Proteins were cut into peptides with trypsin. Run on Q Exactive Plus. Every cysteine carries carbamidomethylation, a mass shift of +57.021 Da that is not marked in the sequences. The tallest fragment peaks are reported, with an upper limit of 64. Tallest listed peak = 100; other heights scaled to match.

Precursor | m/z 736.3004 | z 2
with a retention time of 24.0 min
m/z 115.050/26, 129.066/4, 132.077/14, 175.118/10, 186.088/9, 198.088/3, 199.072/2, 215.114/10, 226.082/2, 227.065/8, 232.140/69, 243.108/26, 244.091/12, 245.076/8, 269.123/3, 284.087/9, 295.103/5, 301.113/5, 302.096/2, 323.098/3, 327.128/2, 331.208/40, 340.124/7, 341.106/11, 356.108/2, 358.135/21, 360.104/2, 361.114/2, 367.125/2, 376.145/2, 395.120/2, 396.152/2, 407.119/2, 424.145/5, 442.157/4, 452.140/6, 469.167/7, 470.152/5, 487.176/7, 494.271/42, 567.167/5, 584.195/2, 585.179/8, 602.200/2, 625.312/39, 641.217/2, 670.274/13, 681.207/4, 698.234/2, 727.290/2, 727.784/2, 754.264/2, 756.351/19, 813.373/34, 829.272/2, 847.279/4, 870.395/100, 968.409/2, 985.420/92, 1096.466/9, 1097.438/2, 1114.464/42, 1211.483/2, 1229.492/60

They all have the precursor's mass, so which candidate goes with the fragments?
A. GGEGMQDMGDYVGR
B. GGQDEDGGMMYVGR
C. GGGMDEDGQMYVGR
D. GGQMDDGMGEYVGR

Option: B; peptide: GGQDEDGGMMYVGR. b and y ions that find a matching peak: 7 for A, 17 for B, 7 for C and 7 for D.

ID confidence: confident
Peaks accounted for:
mz,ion
115.05,b2
175.12,y1
186.09,int GQ
215.11,a3
226.08,b3-NH3
227.07,int DE-H2O
232.14,y2
243.11,b3
244.09,int QD
245.08,int DE
284.09,int EDG-H2O
301.11,int GQD
302.10,int EDG
331.21,y3
340.12,b4-H2O
341.11,b4-NH3
358.14,b4
360.10,int DED
361.11,int DGGM
469.17,b5-H2O
470.15,b5-NH3
487.18,b5
494.27,y4
584.20,b6-H2O
585.18,b6-NH3
602.20,b6
625.31,y5
641.22,b7-H2O
670.27,y12-H2O++
698.23,b8-H2O
727.29,parent-H2O++
727.78,parent-NH3++
756.35,y6
813.37,y7
829.27,b9-H2O
847.28,b9
870.40,y8
985.42,y9
1097.44,y10-NH3
1114.46,y10
1211.48,y11-H2O
1229.49,y11